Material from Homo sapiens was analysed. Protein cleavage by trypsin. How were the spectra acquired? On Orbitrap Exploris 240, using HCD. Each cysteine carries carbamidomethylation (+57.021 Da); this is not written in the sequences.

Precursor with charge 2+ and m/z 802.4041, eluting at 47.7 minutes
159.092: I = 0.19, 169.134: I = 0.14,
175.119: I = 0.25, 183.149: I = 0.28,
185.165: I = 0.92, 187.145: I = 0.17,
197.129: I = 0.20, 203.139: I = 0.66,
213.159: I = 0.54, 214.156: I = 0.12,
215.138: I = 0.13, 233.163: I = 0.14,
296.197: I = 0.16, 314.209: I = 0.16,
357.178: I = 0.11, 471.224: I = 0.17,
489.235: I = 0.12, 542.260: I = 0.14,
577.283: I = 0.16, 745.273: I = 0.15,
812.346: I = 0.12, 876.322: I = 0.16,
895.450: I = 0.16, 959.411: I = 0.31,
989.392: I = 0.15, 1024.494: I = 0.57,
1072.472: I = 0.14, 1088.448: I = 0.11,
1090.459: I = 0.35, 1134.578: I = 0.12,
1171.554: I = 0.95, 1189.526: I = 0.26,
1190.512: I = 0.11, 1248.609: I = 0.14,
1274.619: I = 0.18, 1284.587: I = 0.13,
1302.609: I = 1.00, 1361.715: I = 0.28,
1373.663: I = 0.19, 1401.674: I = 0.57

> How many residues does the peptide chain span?
A total of 14 residues.

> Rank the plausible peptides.
VLTLTDDHEFMVIA - 99%

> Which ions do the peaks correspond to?
a2 at 185.165, internal LT-CO at 187.145, internal LT-H2O at 197.129, y2 at 203.139, b2 at 213.159, internal LT at 215.138, b3-H2O at 296.197, b3 at 314.209, b10-H2O++ at 577.283, b8 at 895.450, b9 at 1024.494, b10 at 1171.554, b11-H2O at 1284.587, b11 at 1302.609, b12 at 1401.674

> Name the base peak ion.
Identity of m/z 1302.609: b11 - the first 11 residues (VLTLTDDHEFM), charge 1+.

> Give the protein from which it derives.
Protein phosphatase 1G (PPM1G, O15355), residues 426 to 439.

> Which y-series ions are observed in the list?
y2.